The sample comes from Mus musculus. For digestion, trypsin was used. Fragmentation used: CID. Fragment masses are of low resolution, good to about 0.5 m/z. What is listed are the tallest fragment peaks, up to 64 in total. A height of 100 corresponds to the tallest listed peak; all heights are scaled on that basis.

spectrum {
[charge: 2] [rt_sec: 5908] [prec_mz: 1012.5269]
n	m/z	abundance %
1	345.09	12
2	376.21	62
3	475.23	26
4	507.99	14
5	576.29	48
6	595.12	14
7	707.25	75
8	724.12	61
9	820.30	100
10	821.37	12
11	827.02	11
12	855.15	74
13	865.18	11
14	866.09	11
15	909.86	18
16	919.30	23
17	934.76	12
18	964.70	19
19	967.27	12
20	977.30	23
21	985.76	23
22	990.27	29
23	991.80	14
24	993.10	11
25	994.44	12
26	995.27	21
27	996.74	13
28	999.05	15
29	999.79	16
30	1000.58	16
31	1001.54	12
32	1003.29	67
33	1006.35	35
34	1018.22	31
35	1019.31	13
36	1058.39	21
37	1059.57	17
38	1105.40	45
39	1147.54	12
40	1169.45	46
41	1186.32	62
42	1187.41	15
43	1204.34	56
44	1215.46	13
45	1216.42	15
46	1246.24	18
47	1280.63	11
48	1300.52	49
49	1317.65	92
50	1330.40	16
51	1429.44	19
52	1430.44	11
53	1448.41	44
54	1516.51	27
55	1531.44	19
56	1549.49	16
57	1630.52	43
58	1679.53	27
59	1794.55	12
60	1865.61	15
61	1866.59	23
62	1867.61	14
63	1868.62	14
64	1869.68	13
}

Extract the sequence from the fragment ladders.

With a charge of 2+, the precursor at m/z 1012.5269 amounts to 2023.039 Da as a neutral molecule.

y ladder, read from the C-terminal end, beginning with water plus a proton (19.018):
y1 376.21: +357.19 = K(+229.16)
y2 475.23: +99.02 = V
y3 576.29: +101.06 = T
y4 707.25: +130.96 = M
y5 820.30: +113.05 = L/I
y6 919.30: +99.00 = V
y7 1006.35: +87.05 = S
y8 1169.45: +163.10 = Y
y9 1300.52: +131.07 = M
y10 1429.44: +128.92 = E
y11 1516.51: +87.07 = S
y12 1679.53: +163.02 = Y
Step from the last y ion to MH+: 344.52 = D with the terminal +229.16

The b ions, taken from the N-terminus, build up from a proton (1.007):
b1 345.09: +344.08 = D with the terminal +229.16
b2 507.99: +162.90 = Y
b3 595.12: +87.13 = S
b4 724.12: +129.00 = E
b5 855.15: +131.03 = M
b6 1018.22: +163.07 = Y
b7 1105.40: +87.18 = S
b8 1204.34: +98.94 = V
b9 1317.65: +113.31 = L/I
b10 1448.41: +130.76 = M
b11 1549.49: +101.08 = T
Between the last b ion and the whole peptide (MH+ - H2O): 456.55 = possibly K(+229.16) + V (order not shown)

The peptide in the match is (tmt)-DYSEMYSVIMTVK(tmt), at 2023.041 Da by calculation. These steps cannot tell L from I.

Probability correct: 99%
Ion assignments: 376.21 = y_1; 475.23 = y_2; 576.29 = y_3; 707.25 = y_4; 820.30 = y_5; 919.30 = y_6; 1006.35 = y_7; 1169.45 = y_8; 1300.52 = y_9; 1429.44 = y_10; 1516.51 = y_11; 1679.53 = y_12; 345.09 = b_1; 507.99 = b_2; 595.12 = b_3; 724.12 = b_4; 855.15 = b_5; 1018.22 = b_6; 1105.40 = b_7; 1204.34 = b_8; 1317.65 = b_9; 1448.41 = b_10; 1549.49 = b_11; 1186.32 = b_8-H2O; 1531.44 = b_11-H2O; 1630.52 = b_12-H2O; 990.27 = a_6; 1003.29 = parent-H2O^2+; 821.37 = y_5 13C; 1019.31 = b_6 13C; 1187.41 = b_8-H2O 13C